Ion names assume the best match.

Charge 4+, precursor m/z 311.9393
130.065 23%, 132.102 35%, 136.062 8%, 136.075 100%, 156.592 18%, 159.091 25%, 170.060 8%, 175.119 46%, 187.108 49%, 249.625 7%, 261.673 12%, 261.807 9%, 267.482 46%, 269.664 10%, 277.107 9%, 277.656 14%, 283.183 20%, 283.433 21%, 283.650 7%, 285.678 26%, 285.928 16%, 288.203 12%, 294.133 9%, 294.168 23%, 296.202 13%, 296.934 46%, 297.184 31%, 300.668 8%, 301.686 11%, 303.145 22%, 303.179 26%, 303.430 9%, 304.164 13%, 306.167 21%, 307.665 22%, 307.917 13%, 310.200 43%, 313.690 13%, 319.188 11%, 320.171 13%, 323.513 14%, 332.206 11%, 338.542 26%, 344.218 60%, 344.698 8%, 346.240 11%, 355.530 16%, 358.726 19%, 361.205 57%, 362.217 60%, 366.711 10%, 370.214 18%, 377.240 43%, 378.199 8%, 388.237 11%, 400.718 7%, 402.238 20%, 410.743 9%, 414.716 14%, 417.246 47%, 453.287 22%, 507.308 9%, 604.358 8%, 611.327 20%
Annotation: 175.119 y1 +R; 156.592 y2^2 +H; 388.237 y6^2; 344.218 y8^3 +VR; 377.240 y9^3 +V; 283.183 y9^4; 313.690 b5^2; 362.217 b6^2 +P; 410.743 b7^2 +P; 294.168 y2-H2O; 507.308 y8-NH3^2; 187.108 a2; 283.433 y9^4 13C
Best hit: DVVRRPPIHR
Conf.: 99%
PTMs: none
Theoretical neutral mass: 1243.7262 Da
Bonds covered: 8 of 9
Source protein: A-kinase anchor protein 13 (AKAP13, Q12802)
Residues: 1589-1598
Taxon: Homo sapiens
Observed mass: 1243.728 Da

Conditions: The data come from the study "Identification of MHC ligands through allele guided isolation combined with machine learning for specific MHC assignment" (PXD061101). Origin (species): Homo sapiens. Recorded for this sample: strain: LP-1; material: cell line MHC class I immunopeptides; extract: 35% acetonitrile C18 elution. Proteolytic digestion was not part of the sample preparation. Acquisition details: instrument Q Exactive, fragmentation HCD.